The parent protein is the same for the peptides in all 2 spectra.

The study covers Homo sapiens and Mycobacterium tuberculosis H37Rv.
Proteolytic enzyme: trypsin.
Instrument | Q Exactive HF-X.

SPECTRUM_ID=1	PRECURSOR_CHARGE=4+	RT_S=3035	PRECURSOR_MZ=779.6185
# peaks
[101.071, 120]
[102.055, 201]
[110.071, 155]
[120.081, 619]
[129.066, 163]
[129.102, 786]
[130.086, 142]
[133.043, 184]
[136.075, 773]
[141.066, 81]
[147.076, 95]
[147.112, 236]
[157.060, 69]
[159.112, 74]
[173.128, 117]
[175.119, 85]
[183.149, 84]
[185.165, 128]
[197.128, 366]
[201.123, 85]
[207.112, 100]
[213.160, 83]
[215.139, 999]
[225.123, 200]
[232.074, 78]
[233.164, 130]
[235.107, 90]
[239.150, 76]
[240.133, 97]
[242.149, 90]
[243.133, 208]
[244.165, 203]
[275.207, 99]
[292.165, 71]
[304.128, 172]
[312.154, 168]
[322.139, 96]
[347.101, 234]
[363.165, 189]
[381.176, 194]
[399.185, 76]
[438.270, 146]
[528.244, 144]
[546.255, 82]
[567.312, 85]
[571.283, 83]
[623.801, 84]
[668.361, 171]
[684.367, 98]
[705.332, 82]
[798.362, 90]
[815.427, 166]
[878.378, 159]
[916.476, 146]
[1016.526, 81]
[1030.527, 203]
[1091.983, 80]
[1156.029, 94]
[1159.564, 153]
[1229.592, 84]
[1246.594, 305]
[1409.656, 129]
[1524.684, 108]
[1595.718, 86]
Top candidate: ELSSFIQKGQELC[+57.0215]ADYSENTFTEYKK
Confidence: 99%
Peak identities:
a2	215.139
y1-18	129.102
Imm-Y	136.075
Imm-F	120.081
y10	1246.594
y1	147.112
C[+57.0215]AD internal	347.101
b2	243.133
y8	1030.527
a1	102.055
b2-18	225.123
NTF internal	363.165
Imm-C(cam)	133.043
SSF-18 internal	304.128
y5	668.361
b3-18	312.154
y6	815.427
y14(2+)	878.378
y9	1159.564
y3	438.270
y7	916.476
y1-17	130.086
y11	1409.656
Imm-Q	101.071
LS-28 internal	173.128
y12	1524.684
SF-28 internal	207.112
y2	275.207
SSF internal	322.139
y19(2+)	1156.029
IQ internal	242.149
SF internal	235.107
y13(2+)	798.362
y13	1595.718
y4	567.312
LS internal	201.123
y10(2+)	623.801
y9-18(2+)	571.283
y11(2+)	705.332
b5-18	546.255
y18(2+)	1091.983
C[+57.0215]A internal	232.074
b4-18	399.185
YK internal	292.165

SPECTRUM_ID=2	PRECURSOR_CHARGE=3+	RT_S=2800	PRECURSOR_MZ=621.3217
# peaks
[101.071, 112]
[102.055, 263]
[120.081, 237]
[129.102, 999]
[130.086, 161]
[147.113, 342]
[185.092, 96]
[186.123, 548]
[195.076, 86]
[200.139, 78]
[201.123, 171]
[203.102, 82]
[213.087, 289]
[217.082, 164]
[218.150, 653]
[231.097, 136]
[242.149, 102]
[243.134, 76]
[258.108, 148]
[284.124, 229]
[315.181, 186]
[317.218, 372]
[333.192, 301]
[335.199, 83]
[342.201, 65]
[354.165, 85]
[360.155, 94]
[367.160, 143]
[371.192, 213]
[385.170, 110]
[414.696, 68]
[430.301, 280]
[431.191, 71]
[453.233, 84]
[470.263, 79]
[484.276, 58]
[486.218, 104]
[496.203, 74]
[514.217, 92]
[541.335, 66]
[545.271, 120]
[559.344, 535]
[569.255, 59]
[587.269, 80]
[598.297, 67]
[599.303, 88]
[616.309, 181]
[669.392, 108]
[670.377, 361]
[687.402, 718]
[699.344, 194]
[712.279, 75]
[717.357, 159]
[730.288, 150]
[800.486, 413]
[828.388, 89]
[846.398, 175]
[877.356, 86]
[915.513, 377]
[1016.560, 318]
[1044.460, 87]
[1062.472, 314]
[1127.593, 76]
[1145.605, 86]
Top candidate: GKFPDATETDLQELVAK
Confidence: 99%
Peak identities:
y1-18	129.102
y6	687.402
y2	218.150
b2	186.123
y5	559.344
y7	800.486
y8	915.513
y3	317.218
y6-17	670.377
y1	147.113
y9	1016.560
b10	1062.472
b3	333.192
PD internal	213.087
y4	430.301
Imm-E	102.055
Imm-F	120.081
PDA internal	284.124
LQE internal	371.192
b7-18	699.344
b3-18	315.181
b6	616.309
b8	846.398
y2-17	201.123
TD internal	217.082
y1-17	130.086
b7	717.357
QE internal	258.108
TE internal	231.097
b5	545.271
Imm-Q	101.071
PDAT internal	385.170
y6-18	669.392
DLQE internal	486.218
LQ internal	242.149
PD-28 internal	185.092
FPD internal	360.155
PDATE internal	514.217
b8-18	828.388
b10-18	1044.460
y10	1145.605
y6-18(2+)	335.199
TE-28 internal	203.102
QELV internal	470.263
y2-18	200.139
y10-18	1127.593
EL internal	243.134
FPDA internal	431.191
b8-18(2+)	414.696
b6-18	598.297
y5-18	541.335
ELV internal	342.201
LQEL internal	484.276

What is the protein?
Vitamin D-binding protein (GC, Q3MHN5, Bos taurus).

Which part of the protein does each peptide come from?
ELSSFIQKGQELCADYSENTFTEYKK (394-419), GKFPDATETDLQELVAK (427-443).

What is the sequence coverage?
9% of the protein: 43 of 474 residues.